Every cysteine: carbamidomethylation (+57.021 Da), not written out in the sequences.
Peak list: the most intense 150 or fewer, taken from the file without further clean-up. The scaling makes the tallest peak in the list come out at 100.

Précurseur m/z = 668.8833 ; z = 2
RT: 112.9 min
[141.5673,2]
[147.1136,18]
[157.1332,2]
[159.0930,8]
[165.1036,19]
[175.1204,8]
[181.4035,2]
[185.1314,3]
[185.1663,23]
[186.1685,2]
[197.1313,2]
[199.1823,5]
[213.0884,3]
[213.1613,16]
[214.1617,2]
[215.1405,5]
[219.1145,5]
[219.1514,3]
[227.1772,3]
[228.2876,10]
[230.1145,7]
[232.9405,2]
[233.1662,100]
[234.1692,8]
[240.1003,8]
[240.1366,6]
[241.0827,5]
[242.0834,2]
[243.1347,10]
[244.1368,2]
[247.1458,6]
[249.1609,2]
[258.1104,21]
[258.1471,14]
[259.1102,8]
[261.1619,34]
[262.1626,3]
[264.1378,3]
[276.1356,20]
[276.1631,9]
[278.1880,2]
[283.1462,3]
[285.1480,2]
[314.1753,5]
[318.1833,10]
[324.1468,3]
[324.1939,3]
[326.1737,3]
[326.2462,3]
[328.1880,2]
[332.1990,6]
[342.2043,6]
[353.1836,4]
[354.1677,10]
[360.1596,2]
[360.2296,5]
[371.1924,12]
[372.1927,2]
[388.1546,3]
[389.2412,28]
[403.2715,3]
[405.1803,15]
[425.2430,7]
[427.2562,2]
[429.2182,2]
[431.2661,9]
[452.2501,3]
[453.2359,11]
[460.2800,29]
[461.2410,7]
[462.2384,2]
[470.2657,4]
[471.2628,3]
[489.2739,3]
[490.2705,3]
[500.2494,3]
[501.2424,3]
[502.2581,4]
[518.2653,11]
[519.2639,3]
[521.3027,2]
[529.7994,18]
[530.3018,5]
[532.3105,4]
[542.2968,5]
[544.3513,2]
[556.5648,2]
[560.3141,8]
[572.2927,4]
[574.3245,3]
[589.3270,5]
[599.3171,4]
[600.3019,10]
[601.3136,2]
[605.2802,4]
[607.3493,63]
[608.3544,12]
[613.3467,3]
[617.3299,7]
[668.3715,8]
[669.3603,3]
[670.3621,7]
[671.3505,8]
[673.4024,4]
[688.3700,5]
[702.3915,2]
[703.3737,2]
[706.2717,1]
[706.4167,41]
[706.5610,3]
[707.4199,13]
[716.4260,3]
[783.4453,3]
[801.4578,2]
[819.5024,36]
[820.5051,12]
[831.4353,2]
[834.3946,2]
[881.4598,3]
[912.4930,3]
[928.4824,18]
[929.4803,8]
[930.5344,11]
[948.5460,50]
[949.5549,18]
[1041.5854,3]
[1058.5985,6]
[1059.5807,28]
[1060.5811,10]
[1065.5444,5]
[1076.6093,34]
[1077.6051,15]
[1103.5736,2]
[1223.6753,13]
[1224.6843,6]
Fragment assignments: 147.1136 y_1, 157.1332 int. AL-CO, 185.1314 int. AL, 185.1663 int. LV-CO, 186.1685 int. LV-CO+i, 213.1613 int. LV, 215.1405 int. EL-CO, 219.1145 int. FA, 219.1514 int. VF-CO, 230.1145 int. QE-CO, 233.1662 a_2, 234.1692 a_2+i, 240.1003 int. QE-H2O, 243.1347 int. EL, 244.1368 int. EL+i, 247.1458 int. VF, 258.1104 int. QE, 258.1471 y_2-H2O, 261.1619 b_2, 262.1626 b_2+i, 276.1356 int. FQ, 314.1753 int. ALE, 318.1833 int. VFA, 324.1939 int. ELV-H2O, 332.1990 int. FAL, 342.2043 int. ELV, 353.1836 int. QEL-H2O, 360.2296 int. LVF, 371.1924 int. QEL, 372.1927 int. QEL+i, 389.2412 y_3, 405.1803 int. FQE, 431.2661 int. LVFA, 460.2800 y_4, 461.2410 int. FALE, 470.2657 int. QELV, 489.2739 int. ELVF, 490.2705 a_4, 500.2494 b_4-H2O, 501.2424 b_4-NH3, 518.2653 b_4, 519.2639 b_4+i, 529.7994 y_9-H2O²⁺, 530.3018 y_9-H2O²⁺+i, 607.3493 y_5, 608.3544 y_5+i, 706.4167 y_6, 707.4199 y_6+i, 819.5024 y_7, 820.5051 y_7+i, 930.5344 y_8-H2O, 948.5460 y_8, 949.5549 y_8+i, 1058.5985 y_9-H2O, 1059.5807 y_9-NH3, 1060.5811 y_9-NH3+i, 1076.6093 y_9, 1077.6051 y_9+i, 1223.6753 y_10, 1224.6843 y_10+i
Peptide: IFQELVFALEK
Reliability: near certain, 99%
Competing matches: none found
Formula: C65H101N13O17
Theoretical neutral mass: 1335.7438 Da
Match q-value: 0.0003
Source protein: DNA primase (A0A8R2LYG4)
Protein positions: 372-382
Species: Bombyx mori
Measured neutral mass: 1335.752 Da
Residues whose order the peaks leave open: L9-E10

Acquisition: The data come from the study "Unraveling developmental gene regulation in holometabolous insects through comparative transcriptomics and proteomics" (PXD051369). Material from Bombyx mori was analysed. Sample conditions: material: whole animal; time: egg, freshly laid (white); stage: egg. The digesting enzyme was trypsin. The instrument was Orbitrap Exploris 480, and the fragmentation method was HCD.